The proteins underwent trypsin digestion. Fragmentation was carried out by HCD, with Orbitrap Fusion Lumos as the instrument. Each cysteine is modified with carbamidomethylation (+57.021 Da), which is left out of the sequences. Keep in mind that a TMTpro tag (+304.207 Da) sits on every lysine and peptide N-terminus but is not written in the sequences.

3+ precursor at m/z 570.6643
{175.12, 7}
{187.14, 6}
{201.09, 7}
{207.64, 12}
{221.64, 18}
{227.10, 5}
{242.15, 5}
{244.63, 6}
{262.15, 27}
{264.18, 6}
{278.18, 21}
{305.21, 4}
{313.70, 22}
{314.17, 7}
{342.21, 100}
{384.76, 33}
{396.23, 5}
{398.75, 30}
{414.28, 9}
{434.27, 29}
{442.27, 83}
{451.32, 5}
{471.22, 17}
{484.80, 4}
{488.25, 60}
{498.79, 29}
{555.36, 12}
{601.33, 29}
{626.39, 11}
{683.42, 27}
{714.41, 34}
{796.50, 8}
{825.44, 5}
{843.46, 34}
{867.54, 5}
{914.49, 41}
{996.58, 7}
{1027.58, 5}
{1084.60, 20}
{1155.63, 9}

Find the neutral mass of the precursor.
(m/z − 1.00728) × 3 = 1708.971 Da.

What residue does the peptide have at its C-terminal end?
Arginine (R)

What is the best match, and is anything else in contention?
HLAGLAELLPESR (prob. 0.99)

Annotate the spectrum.
342.21 [b4++], 442.27 [b1+], 488.25 [y4+], 914.49 [y8+], 843.46 [y7+], 714.41 [y6+], 398.75 [b5++], 601.33 [y5+], 434.27 [b6++], 498.79 [b7++], 262.15 [y2+], 683.42 [b4+], 313.70 [b3++], 278.18 [b2++], 1084.60 [y10+], 221.64 [b1++], 471.22 [y4-NH3+], 555.36 [b2+], 626.39 [b3+], 414.28 [a1+], 1155.63 [y11+], 796.50 [b5+], 175.12 [y1+], 314.17 [int. LAE], 996.58 [b7+], 201.09 [int. AE], 244.63 [y4++], 825.44 [y7-H2O+], 227.10 [int. PE], 242.15 [int. LAG], 1027.58 [y9+], 867.54 [b6+], 305.21 [whole tag]

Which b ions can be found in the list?
b1, b2, b3, b4, b5, b6 and b7.

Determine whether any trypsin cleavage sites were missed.
No, none.

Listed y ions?
y1, y2, y4, y5, y6, y7, y8, y9, y10 and y11.